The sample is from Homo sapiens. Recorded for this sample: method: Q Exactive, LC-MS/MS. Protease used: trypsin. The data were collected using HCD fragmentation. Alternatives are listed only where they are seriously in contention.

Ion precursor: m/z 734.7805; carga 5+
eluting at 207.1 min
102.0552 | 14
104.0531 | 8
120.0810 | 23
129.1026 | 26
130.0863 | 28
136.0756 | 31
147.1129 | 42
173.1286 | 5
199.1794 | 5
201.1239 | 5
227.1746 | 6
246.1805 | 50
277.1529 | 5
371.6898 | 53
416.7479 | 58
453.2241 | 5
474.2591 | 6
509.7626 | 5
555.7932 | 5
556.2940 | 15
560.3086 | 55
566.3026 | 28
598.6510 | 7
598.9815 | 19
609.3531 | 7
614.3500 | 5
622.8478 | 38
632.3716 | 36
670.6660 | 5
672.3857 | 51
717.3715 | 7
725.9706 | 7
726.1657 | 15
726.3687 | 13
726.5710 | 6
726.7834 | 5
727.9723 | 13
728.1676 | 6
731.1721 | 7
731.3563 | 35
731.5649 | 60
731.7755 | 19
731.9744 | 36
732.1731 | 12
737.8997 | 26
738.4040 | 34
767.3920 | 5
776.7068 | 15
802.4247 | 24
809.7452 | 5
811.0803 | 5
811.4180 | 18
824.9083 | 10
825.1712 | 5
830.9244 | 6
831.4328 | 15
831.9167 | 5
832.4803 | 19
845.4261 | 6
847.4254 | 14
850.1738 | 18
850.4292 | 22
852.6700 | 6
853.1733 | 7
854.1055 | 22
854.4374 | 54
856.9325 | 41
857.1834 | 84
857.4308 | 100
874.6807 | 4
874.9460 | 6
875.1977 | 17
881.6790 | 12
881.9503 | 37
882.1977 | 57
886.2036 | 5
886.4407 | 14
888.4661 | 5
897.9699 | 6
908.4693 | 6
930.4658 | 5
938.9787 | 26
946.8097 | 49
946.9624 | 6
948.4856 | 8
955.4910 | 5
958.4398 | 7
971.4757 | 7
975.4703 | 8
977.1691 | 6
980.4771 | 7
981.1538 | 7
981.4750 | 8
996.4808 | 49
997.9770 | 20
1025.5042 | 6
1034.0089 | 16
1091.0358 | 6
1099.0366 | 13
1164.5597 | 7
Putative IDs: {"WQRRDYLLLVMEGTDDGRLLEYDTVTREVK": "99%"}
Modified residues: none | Precursor mass error: +1.1 ppm | Intensity explained: 52% | Source protein: Adipocyte plasma membrane-associated protein (APMAP, Q9HDC9) | Order not shown by the fragments: W1-D5, T14-D15, G17-L20, T26-E28
Annotation: 102.06 [Imm-E] | 104.05 [Imm-M] | 129.10 [y1-H2O] | 130.09 [y1-NH3] | 136.08 [Imm-Y] | 147.11 [y1] | 173.13 [TV-CO internal] | 199.18 [LL-CO internal] | 201.12 [TV internal] | 227.17 [LL internal] | 246.18 [y2] | 277.15 [YL internal] | 371.69 [b5^2+] | 416.75 [y7^2+] | 453.22 [b6^2+] | 474.26 [y8^2+] | 509.76 [b7^2+] | 555.79 [y9^2+] | 556.29 [QRRD internal] | 560.31 [y14^3+] | 566.30 [b8^2+] | 598.65 [y15^3+] | 614.35 [y5-H2O] | 622.85 [b9^2+] | 632.37 [y5] | 670.67 [y17^3+] | 672.39 [b10^2+] | 731.17 [precursor-H2O^5+] | 737.90 [b11^2+] | 738.40 [b11^2+ isotope] | 802.42 [b12^2+] | 811.08 [b20^3+] | 830.92 [b13^2+] | 831.43 [y14-NH3^2+] | 832.48 [y7] | 854.11 [b21^3+] | 854.44 [b21^3+ isotope] | 888.47 [y15-H2O^2+] | 908.47 [b22^3+] | 930.47 [b15-NH3^2+] | 938.98 [b15^2+] | 946.81 [b23^3+] | 980.48 [b24^3+] | 996.48 [b16^2+] | 1025.50 [y18-NH3^2+] | 1034.01 [y18^2+]